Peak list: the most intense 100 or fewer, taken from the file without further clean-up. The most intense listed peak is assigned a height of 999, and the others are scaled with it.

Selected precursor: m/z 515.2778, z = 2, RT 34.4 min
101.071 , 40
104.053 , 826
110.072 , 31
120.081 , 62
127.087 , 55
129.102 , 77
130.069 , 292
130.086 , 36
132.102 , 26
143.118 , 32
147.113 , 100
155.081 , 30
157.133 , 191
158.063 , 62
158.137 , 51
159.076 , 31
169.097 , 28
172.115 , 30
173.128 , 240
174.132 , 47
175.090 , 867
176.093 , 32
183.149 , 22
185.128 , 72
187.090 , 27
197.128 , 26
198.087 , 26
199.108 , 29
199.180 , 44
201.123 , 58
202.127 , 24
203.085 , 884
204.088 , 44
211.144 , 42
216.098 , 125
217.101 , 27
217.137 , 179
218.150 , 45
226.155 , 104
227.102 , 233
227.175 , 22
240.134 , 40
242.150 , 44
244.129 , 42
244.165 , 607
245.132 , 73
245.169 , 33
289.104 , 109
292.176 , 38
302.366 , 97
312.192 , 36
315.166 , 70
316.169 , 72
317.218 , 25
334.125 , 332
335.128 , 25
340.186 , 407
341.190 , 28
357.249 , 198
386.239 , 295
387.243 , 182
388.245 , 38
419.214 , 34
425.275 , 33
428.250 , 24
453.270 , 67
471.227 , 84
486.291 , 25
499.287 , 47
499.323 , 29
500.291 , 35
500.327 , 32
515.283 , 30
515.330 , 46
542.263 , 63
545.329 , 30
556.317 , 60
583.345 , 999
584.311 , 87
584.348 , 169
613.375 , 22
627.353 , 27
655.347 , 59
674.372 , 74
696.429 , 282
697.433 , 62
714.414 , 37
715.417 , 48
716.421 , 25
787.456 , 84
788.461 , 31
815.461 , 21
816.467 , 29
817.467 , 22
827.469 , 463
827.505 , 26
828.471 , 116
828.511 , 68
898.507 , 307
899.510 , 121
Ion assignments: 147.11 = y_1 +K, 244.17 = y_2 +P, 357.25 = y_3 +L, 486.29 = y_4 +E, 583.35 = y_5 +P, 292.18 = y_5^2, 696.43 = y_6 +L, 827.47 = y_7 +M, 898.51 = y_8 +A, 203.09 = b_2 +MA, 334.13 = b_3 +M, 129.10 = y_1-H2O, 130.09 = y_1-NH3, 226.16 = y_2-H2O, 175.09 = a_2, 183.15 = internal-LP-CO, 199.11 = internal-PE-CO, 211.14 = internal-LP, 217.14 = internal-ML-CO, 227.10 = internal-PE, 245.13 = internal-ML, 316.17 = internal-AML, 340.19 = internal-LPE, 453.27 = internal-LPEL, 471.23 = internal-MLPE, 104.05 = M immonium, 176.09 = a_2 13C, 204.09 = b_2 13C, 245.17 = y_2 13C, 335.13 = b_3 13C, 341.19 = internal-LPE 13C, 584.35 = y_5 13C, 697.43 = y_6 13C, 828.47 = y_7 13C, 899.51 = y_8 13C
Rank 1: MAMLPELPK
How sure: 99%
Share of listed intensity explained: 68%; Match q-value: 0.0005; Observed mass: 1028.541 Da

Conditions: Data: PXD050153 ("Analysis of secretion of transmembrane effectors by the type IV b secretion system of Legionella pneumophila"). Sampled organism(s): Legionella pneumophila. Sucrose gradient membrane fractionation into 12 fractions, optional 8 M urea extraction, SDS-PAGE, in-gel trypsin/chymotrypsin digestion; Easy-nLC 1200 reversed phase 57 or 87 min gradient, Q Exactive HF data-dependent HCD. Proteolysis was carried out with trypsin. The fragments were produced by HCD.